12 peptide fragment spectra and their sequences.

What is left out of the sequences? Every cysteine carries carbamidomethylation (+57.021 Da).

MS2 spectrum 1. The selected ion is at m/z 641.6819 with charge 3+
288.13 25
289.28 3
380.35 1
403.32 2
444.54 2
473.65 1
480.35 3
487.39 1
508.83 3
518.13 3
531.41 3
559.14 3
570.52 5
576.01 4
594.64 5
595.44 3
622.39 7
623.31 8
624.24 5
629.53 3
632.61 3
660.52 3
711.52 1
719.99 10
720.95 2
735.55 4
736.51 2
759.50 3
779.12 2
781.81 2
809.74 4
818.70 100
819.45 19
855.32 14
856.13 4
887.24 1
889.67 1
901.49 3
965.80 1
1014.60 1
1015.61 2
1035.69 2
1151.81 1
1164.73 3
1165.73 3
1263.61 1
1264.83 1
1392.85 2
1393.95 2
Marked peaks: b15++ = 818.70, y2+ = 288.13, y13++ = 719.99, b12-H2O++ = 623.31, b5+ = 622.39, b6+ = 735.55, b11+ = 1164.73, y4+ = 531.41, y5+ = 660.52, b12++ = 632.61, y6+ = 759.50, b11+ iso1 = 1165.73, y9++ = 508.83, y3+ = 403.32, b6+ iso1 = 736.51, b10+ = 1035.69, b13+ iso1 = 1393.95, b13+ = 1392.85
Best hit: (-17.03)-QFLLHIATGAEVEKDIR (very strong)
Calculated mass: 1922.0262 Da; Bonds covered: 10 of 16

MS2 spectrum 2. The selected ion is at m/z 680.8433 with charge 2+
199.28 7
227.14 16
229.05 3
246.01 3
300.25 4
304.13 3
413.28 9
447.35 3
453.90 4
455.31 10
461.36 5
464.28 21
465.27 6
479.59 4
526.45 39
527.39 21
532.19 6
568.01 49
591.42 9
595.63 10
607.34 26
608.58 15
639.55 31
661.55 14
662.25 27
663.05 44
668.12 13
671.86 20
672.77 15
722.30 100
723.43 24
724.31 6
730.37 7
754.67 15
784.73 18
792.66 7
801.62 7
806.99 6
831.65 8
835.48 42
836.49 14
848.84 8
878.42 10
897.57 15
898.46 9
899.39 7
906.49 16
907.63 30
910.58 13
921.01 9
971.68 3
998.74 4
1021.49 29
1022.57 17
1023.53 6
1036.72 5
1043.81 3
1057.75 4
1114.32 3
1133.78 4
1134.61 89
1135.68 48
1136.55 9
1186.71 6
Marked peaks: y5+ = 722.30, y9+ = 1134.61, y9++ = 568.01, y9+ iso1 = 1135.68, y6+ = 835.48, b5+ = 526.45, b6+ = 639.55, y8+ = 1021.49, y5+ iso1 = 723.43, y3+ = 464.28, parent-H2O++ = 671.86, y8+ iso1 = 1022.57, b2+ = 227.14, y7+ = 906.49, b8+ = 897.57, y6+ iso1 = 836.49, b4+ = 455.31, b8+ iso1 = 898.46, a2+ = 199.28, b10+ = 1186.71, y3+ iso1 = 465.27, b9+ = 1057.75, y7++ = 453.90, y3-NH3+ = 447.35, y2+ = 304.13
Best hit: IILDALEECER (very strong)
Calculated mass: 1359.6704 Da; Bonds covered: 8 of 10

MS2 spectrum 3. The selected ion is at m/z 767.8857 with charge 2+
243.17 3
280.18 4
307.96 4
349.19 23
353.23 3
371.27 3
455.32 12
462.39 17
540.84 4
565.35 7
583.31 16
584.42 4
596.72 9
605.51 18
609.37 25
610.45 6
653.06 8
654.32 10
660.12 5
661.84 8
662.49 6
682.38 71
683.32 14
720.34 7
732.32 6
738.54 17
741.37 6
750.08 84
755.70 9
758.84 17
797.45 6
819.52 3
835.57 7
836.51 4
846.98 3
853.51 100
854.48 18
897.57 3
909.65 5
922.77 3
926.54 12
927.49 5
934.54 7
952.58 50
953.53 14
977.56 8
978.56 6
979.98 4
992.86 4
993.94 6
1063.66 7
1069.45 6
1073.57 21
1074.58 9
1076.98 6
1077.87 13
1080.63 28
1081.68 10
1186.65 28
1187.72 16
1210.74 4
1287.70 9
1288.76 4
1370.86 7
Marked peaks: y7+ = 853.51, b6+ = 682.38, y8+ = 952.58, b10+ = 1186.65, y9+ = 1080.63, y5+ = 609.37, y3+ = 349.19, b9+ = 1073.57, y10++ = 605.51, y7+ iso1 = 854.48, y4+ = 462.39, parent-H2O++ = 758.84, y6+ = 738.54, b5+ = 583.31, b10+ iso1 = 1187.72, b6+ iso1 = 683.32, y8+ iso1 = 953.53, b4+ = 455.32, b8+ = 926.54, y9+ iso1 = 1081.68, b11+ = 1287.70, b9+ iso1 = 1074.58, y11-H2O++ = 653.06, y11++ = 661.84, y7-H2O+ = 835.57, y9-NH3+ = 1063.66, y8-H2O+ = 934.54, b12-H2O+ = 1370.86, b5-H2O+ = 565.35, b7+ = 797.45, y5+ iso1 = 610.45, b8+ iso1 = 927.49, b11+ iso1 = 1288.76, b5+ iso1 = 584.42, y9++ = 540.84
Best hit: (-17.03)-QTLEQVDEFLTTK (very strong)
Calculated mass: 1533.7563 Da; Bonds covered: 10 of 12

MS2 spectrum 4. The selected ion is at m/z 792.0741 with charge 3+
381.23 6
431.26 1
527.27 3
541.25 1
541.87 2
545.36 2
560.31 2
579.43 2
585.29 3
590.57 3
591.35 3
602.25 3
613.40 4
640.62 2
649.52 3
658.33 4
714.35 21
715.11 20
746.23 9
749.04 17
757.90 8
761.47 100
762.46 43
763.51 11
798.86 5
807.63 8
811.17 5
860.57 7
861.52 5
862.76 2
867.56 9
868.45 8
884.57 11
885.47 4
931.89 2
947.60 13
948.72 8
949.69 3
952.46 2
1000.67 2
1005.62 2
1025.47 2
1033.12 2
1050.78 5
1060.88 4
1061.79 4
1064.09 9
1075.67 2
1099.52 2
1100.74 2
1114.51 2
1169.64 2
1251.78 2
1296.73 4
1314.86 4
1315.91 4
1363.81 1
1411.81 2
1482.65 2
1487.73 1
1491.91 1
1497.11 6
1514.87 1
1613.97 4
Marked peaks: y6+ = 761.47, y6+ iso1 = 762.46, b12++ = 714.35, b13-H2O++ = 749.04, y8+ = 947.60, b7+ = 884.57, y13++ = 746.23, b13++ = 757.90, y8+ iso1 = 948.72, b14++ = 807.63, y7+ = 860.57, y6++ = 381.23, b18++ = 1050.78, b7+ iso1 = 885.47, b14+ = 1613.97, b11-H2O+ = 1296.73, b10-NH3+ = 1169.64, b13+ = 1514.87
Best hit: TFFNNLFSQSQLSVPEFLQK (strong)
Calculated mass: 2373.2005 Da; Bonds covered: 5 of 19

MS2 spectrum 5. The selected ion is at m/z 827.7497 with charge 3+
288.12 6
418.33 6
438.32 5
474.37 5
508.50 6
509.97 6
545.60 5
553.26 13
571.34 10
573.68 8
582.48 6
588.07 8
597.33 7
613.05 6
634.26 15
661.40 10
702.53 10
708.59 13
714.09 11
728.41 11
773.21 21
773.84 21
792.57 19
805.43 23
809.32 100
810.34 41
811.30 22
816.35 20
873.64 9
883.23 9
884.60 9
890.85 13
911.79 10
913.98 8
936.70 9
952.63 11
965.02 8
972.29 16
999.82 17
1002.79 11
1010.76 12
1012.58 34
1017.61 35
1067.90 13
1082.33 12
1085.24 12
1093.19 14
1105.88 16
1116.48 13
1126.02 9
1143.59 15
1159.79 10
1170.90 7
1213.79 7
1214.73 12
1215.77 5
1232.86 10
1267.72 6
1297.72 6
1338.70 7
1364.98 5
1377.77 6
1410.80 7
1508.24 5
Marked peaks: y10+ = 1017.61, b10-H2O+ = 1012.58, b8+ = 816.35, y12++ = 634.26, b11+ = 1143.59, b17++ = 890.85, b12+ = 1214.73, y18++ = 911.79, y7+ = 702.53, y17++ = 883.23, y13+ = 1338.70, y12+ = 1267.72, b13+ = 1377.77, b12+ iso1 = 1215.77
Best hit: AACDELGVTLIAYSPM(+15.99)AQGVLTGK (strong)
Calculated mass: 2480.2291 Da; Bonds covered: 8 of 23

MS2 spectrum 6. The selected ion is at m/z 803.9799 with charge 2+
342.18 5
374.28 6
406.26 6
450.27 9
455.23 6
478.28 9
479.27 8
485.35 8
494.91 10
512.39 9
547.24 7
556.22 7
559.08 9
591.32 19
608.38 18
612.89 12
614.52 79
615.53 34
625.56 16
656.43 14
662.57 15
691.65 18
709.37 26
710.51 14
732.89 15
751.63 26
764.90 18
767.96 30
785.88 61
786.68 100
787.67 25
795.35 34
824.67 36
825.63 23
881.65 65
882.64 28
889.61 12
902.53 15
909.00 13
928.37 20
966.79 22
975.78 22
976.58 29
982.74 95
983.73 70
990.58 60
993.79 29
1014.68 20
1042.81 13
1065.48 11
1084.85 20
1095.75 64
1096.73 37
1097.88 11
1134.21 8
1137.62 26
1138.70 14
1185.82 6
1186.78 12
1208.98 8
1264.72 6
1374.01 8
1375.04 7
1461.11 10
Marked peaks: y10+ = 982.74, y6+ = 614.52, y10+ iso1 = 983.73, y9+ = 881.65, y11+ = 1095.75, y11+ iso1 = 1096.73, y8+ = 824.67, y6+ iso1 = 615.53, parent-H2O++ = 795.35, b10-NH3+ = 976.58, b10+ = 993.79, y9+ iso1 = 882.64, y8+ iso1 = 825.63, b6-NH3+ = 608.38, b6+ = 625.56, b12-NH3+ = 1186.78, b15+ = 1461.11, b5+ = 512.39, b14+ = 1374.01, y12+ = 1208.98, b14+ iso1 = 1375.04, b12-H2O+ = 1185.82
Best hit: LGNNLLTGPIPLGISK (very strong)
Calculated mass: 1605.9454 Da; Bonds covered: 8 of 15

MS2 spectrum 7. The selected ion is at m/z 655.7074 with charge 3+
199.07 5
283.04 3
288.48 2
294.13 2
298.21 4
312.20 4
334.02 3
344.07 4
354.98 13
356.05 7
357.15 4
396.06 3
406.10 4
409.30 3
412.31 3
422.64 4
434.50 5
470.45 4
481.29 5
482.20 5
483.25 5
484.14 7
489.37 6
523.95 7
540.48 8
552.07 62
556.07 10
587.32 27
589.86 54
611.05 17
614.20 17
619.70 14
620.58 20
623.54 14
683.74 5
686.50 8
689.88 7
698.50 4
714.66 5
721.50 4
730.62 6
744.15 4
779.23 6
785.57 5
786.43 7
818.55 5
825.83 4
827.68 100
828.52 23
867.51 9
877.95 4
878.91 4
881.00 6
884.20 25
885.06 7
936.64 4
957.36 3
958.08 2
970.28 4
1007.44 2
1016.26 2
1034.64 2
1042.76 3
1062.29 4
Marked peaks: y16++ = 827.68, y16+++ = 552.07, y17+++ = 589.86, y5+ = 587.32, y17++ = 884.20, y6+ = 686.50, b14++ = 689.88, y7+ = 785.57, b2+ = 199.07, b3+ = 312.20, b4+ = 409.30
Best hit: VVLPEGSKDPSAVVPFPVK (strong)
Calculated mass: 1964.0983 Da; Bonds covered: 6 of 18

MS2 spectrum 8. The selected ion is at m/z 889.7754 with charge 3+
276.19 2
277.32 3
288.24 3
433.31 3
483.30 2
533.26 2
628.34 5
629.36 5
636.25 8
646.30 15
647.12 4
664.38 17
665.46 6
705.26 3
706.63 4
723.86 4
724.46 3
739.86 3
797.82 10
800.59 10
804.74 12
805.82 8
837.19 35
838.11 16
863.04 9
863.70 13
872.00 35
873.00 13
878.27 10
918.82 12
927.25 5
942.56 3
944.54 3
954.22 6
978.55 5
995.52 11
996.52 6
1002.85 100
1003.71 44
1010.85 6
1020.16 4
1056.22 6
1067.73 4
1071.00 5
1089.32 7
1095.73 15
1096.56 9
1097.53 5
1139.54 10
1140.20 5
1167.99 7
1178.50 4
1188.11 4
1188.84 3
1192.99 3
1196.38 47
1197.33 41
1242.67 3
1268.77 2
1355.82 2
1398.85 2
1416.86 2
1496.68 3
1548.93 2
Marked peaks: y19++ = 1002.85, y24++ = 1196.38, y16++ = 837.19, b7+ = 664.38, y21++ = 1095.73, b7-H2O+ = 646.30, y17++ = 918.82, b10+ = 995.52, y24+++ = 797.82, y22++ or b23++ = 1139.54, a7+ or y18+++ = 636.25, b7+ iso1 = 665.46, y18++ = 954.22, b10+ iso1 = 996.52, b7-H2O+ iso1 = 647.12, y6-H2O+ = 705.26, b2+ = 277.32, b19++ = 944.54, y2+ = 276.19, b15+ = 1416.86
Best hit: YLGGSGEPAYPGGPLFNPLGFGKDEK (strong)
Calculated mass: 2666.3017 Da; Bonds covered: 9 of 25

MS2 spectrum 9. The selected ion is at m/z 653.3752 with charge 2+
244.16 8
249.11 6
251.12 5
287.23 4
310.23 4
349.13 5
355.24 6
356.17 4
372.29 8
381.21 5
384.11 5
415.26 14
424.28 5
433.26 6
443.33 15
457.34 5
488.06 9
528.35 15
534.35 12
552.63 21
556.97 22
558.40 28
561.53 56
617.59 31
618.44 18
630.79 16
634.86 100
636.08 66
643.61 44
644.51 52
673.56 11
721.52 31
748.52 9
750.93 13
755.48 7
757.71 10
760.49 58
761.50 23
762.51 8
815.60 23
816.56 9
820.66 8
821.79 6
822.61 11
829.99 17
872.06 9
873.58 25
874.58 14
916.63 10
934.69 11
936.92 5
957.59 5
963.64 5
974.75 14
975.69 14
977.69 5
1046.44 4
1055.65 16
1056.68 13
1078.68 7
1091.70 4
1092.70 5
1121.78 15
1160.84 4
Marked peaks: y7+ = 760.49, y10++ = 561.53, parent-H2O++ = 644.51, y5+ = 558.40, y8+ = 873.58, y7+ iso1 = 761.50, b5-H2O+ = 528.35, y10+ = 1121.78, b4-H2O+ = 415.26, y8+ iso1 = 874.58, y9+ = 974.75, y6+ = 673.56, b9+ = 934.69, b9-H2O+ = 916.63, b7+ = 748.52, y9++ = 488.06, y3+ = 372.29, y2+ = 244.16, b4+ = 433.26, y3-NH3+ = 355.24, y9-NH3+ = 957.59
Best hit: LAFTISDSVKPK (very strong)
Calculated mass: 1304.7340 Da; Bonds covered: 8 of 11

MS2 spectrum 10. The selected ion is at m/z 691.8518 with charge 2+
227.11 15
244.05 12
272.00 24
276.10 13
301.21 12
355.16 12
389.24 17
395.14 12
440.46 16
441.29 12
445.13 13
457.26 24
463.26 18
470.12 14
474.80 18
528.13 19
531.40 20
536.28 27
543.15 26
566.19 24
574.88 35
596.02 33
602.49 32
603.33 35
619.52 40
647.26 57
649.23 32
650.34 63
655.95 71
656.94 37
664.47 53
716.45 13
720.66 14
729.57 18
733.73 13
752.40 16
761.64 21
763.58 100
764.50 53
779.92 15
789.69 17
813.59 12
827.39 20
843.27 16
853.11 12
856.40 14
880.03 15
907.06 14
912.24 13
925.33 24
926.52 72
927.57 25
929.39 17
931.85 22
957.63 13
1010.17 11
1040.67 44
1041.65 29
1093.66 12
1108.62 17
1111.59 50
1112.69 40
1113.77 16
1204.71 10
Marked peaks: y6+ = 763.58, y7+ = 926.52, y5+ = 650.34, y6+ iso1 = 764.50, y9+ = 1111.59, y8+ = 1040.67, y9+ iso1 = 1112.69, y8+ iso1 = 1041.65, y4+ = 536.28, y7+ iso1 = 927.57, b3+ = 272.00, b5+ = 457.26, y3+ = 389.24, y2+ = 276.10, a3+ = 244.05
Best hit: DGVANYINFIEK (very strong)
Calculated mass: 1381.6878 Da; Bonds covered: 8 of 11

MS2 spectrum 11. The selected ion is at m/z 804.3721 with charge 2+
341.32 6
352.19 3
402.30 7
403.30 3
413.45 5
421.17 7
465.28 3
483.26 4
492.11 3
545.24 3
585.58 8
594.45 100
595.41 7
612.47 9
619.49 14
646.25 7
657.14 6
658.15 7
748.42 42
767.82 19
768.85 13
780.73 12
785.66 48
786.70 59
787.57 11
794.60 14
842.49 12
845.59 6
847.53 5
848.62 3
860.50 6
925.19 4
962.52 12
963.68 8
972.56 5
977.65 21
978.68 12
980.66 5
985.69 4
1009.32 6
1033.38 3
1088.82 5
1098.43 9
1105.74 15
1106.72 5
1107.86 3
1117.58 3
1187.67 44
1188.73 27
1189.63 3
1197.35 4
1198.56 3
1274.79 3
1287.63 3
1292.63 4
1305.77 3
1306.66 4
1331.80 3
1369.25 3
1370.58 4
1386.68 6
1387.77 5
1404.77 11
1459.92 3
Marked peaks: y11++ = 594.45, y11+ = 1187.67, y7+ = 748.42, y11+ iso1 = 1188.73, y6+ = 619.49, b8-H2O+ = 842.49, y9+ = 962.52, b13+ = 1404.77, y11-H2O++ = 585.58, y9+ iso1 = 963.68, b6+ = 646.25, b4+ = 421.17, y4+ = 402.30, b13-H2O+ = 1386.68, b8+ = 860.50, y8+ = 847.53, b9-NH3+ = 972.56, y8+ iso1 = 848.62, y12+ = 1274.79, y13+ = 1331.80, b12+ = 1305.77, b12-H2O+ = 1287.63
Best hit: EFGSPQDVEGCVVGK (very strong)
Calculated mass: 1606.7297 Da; Bonds covered: 10 of 14

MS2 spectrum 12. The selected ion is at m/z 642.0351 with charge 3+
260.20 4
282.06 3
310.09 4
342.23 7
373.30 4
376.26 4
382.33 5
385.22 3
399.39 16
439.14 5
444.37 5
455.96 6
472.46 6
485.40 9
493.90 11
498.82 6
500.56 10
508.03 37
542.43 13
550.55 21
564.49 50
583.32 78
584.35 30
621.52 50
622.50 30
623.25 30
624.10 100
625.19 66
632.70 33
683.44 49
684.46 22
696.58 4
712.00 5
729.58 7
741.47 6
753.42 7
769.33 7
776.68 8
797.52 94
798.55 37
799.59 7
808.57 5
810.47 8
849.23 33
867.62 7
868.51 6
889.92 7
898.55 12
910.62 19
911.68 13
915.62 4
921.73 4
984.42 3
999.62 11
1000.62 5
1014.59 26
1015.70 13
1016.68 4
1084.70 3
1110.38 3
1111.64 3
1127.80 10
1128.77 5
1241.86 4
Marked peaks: y8+ = 797.52, b11++ = 621.52, b10++ = 564.49, y7+ = 683.44, y8+ iso1 = 798.55, b9++ = 508.03, y16++ = 849.23, b9+ = 1014.59, y7+ iso1 = 684.46, y9+ = 910.62, y8++ = 399.39, y9+ iso1 = 911.68, b9+ iso1 = 1015.70, y17++ = 898.55, b10+ = 1127.80, b15++ = 776.68, b7+ = 753.42, b8+ = 867.62, y7++ = 342.23, y9++ = 455.96, b9-H2O++ = 498.82, y4+ = 444.37, b10+ iso1 = 1128.77, y3+ = 373.30, y2+ = 260.20
Best hit: KVPDLAENFINPAAALLK (very strong)
Calculated mass: 1923.0829 Da; Bonds covered: 10 of 17

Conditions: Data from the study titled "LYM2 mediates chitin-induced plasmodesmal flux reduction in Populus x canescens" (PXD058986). Source organism: Populus tremula x Populus alba. The study asks whether poplar LYM2 paralogs and PcLYM2-2 splice variants are made as proteins and bind chitin. Leaf protein extracts of soil-grown grey poplar were enriched on chitin magnetic beads, and the pull-downs were separated by SDS-PAGE, digested in-gel and analysed by LC-MS/MS; there is no control group. Enzymatic digestion was performed using trypsin. Spectra from LTQ Orbitrap Velos. Low-resolution MS/MS; allow 0.5 m/z on fragment masses.